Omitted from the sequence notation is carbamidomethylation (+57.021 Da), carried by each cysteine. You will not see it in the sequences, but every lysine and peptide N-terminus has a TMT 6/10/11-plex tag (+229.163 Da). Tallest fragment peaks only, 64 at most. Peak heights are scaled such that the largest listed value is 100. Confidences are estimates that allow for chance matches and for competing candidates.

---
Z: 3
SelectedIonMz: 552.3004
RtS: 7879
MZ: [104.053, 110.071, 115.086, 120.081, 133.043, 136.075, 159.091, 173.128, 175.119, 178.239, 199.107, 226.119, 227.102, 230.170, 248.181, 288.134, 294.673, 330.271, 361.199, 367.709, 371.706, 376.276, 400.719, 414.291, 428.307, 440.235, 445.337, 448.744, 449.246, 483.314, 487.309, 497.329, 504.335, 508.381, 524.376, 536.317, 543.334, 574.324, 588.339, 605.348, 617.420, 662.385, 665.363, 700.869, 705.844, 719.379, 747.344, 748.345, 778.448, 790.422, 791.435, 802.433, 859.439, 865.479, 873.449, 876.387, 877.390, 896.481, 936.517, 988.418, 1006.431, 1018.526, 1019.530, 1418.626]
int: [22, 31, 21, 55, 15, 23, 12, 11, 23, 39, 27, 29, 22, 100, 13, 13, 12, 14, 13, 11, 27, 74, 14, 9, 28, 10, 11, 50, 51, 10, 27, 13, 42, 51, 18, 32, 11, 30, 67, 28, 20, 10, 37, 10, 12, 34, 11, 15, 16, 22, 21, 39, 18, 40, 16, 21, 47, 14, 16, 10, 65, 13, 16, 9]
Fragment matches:
mz,ion
175.119,y1
536.317,y4
665.363,y5
778.448,y6
865.479,y7
936.517,y8
428.307,b2
588.339,b3
719.379,b4
790.422,b5
859.439,b6-18
104.053,imm. M
133.043,imm. C(cam)
136.075,imm. Y
230.170,cleaved tag
Top candidate: VVCMASLEVYVR (secure, 99%)
Molecular formula: C70[13C]4H124N17[15N]O20S2; Calculated mass: 1653.8785 Da; Matched intensity: 30%; Cleavages seen: 8 of 11; Source protein: acetyl-CoA carboxylase (ACACB, A0ABI8AE72); Location: 1285-1296; Protein's organism: Felis catus; Measured neutral mass: 1653.879 Da; Stretches of unproven order: V1-V2, V9-V11

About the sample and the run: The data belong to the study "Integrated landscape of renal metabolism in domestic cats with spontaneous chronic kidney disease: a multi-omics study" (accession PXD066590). This sample is of Felis catus origin. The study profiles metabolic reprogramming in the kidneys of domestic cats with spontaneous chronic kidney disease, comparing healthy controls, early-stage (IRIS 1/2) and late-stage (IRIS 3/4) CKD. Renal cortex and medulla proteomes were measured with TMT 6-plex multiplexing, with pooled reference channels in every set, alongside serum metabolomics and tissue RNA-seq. Sample conditions: material: kidney medulla. The peptides result from digestion with trypsin. Acquisition was done on Orbitrap Fusion Lumos.